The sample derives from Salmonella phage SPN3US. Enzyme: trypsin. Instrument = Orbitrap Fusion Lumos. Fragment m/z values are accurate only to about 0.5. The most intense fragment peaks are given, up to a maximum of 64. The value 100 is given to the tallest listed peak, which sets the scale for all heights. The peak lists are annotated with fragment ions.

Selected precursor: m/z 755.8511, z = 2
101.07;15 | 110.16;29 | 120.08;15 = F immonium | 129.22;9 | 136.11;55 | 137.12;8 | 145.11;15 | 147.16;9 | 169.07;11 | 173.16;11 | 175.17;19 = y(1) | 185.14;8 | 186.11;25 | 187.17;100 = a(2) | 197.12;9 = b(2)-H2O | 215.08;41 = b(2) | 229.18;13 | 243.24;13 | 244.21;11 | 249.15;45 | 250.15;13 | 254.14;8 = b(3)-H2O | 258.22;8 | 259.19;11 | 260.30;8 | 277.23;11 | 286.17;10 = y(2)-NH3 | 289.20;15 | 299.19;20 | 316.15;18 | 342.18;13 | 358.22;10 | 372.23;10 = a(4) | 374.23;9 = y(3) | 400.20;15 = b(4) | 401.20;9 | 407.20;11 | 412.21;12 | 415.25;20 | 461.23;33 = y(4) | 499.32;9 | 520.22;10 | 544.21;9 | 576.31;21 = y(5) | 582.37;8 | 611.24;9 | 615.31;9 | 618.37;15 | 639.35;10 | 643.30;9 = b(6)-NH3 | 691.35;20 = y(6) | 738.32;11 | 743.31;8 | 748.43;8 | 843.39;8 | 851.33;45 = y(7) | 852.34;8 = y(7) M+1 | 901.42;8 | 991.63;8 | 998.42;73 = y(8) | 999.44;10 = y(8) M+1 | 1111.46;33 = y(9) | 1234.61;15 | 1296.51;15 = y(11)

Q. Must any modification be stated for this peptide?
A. Yes. What should be reported: carbamidomethylation on C7.

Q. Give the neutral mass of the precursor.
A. The m/z less the proton mass (1.00728), all multiplied by 2, is 1509.688 Da.

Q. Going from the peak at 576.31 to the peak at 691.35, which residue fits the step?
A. Observed 115.04, residue mass 115.03, matched to aspartate (D).

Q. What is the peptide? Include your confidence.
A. {"TLGQLFC[+57.0215]DDSAQR": 0.99}

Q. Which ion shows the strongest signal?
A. The peak at m/z 187.17 is the ion a(2), which here means the first 2 residues (TL), charge 1+, minus CO.

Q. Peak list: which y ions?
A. y1, y3, y4, y5, y6, y7, y8, y9 and y11.

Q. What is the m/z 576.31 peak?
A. The ion y(5) gives the peak at m/z 576.31; it corresponds to the last 5 residues (DSAQR), charge 1+.

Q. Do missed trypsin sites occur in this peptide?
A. Missed cleavages: none.